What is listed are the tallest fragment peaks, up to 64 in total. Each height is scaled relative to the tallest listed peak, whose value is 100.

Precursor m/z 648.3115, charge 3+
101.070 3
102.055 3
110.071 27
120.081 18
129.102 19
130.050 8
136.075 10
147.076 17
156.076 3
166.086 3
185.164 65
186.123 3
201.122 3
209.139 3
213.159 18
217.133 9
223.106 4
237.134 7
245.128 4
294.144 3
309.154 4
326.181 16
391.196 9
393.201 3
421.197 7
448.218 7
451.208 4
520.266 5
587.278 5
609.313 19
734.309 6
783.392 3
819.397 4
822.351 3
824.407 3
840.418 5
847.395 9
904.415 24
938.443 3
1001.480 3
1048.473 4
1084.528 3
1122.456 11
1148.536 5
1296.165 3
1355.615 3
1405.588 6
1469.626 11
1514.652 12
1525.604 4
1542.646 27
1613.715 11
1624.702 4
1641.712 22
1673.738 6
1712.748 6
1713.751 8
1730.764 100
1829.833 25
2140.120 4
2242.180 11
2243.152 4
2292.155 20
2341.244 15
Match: IVGGFNC(cam)EKNSQPWHVA, secure, 99%
Monoisotopic mass: 1941.9156 Da; Error: -1.5 ppm; Explained intensity: 49%; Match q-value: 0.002
Assignments:
101.070 3 imm(Q)
102.055 3 imm(E)
110.071 27 imm(H)
120.081 18 imm(F)
129.102 19 ?
130.050 8 ?
136.075 10 ?
147.076 17 ?
156.076 3 ?
166.086 3 ?
185.164 65 a2
186.123 3 ?
201.122 3 ?
209.139 3 internal-HV-CO
213.159 18 b2
217.133 9 ?
223.106 4 ?
237.134 7 internal-HV
245.128 4 ?
294.144 3 ?
309.154 4 ?
326.181 16 y3
391.196 9 ?
393.201 3 ?
421.197 7 internal-PWH
448.218 7 ?
451.208 4 ?
520.266 5 internal-PWHV
587.278 5 ?
609.313 19 y5
734.309 6 ?
783.392 3 ?
819.397 4 ?
822.351 3 ?
824.407 3 y7
840.418 5 ?
847.395 9 ?
904.415 24 ?
938.443 3 y8
1001.480 3 ?
1048.473 4 ?
1084.528 3 ?
1122.456 11 ?
1148.536 5 ?
1296.165 3 ?
1355.615 3 y11
1405.588 6 ?
1469.626 11 ?
1514.652 12 ?
1525.604 4 ?
1542.646 27 ?
1613.715 11 ?
1624.702 4 ?
1641.712 22 ?
1673.738 6 y14
1712.748 6 y15-H2O
1713.751 8 y15-NH3
1730.764 100 y15
1829.833 25 y16
2140.120 4 ?
2242.180 11 ?
2243.152 4 ?
2292.155 20 ?
2341.244 15 ?

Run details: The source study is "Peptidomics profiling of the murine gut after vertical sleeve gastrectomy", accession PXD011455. Sample from Mus musculus. Experimental condition: extract: 80% acetonitrile supernatant, HLB solid phase extraction, reduced and alkylated peptides. The spectra come from peptides that were not subjected to protease digestion. Source instrument: Q Exactive.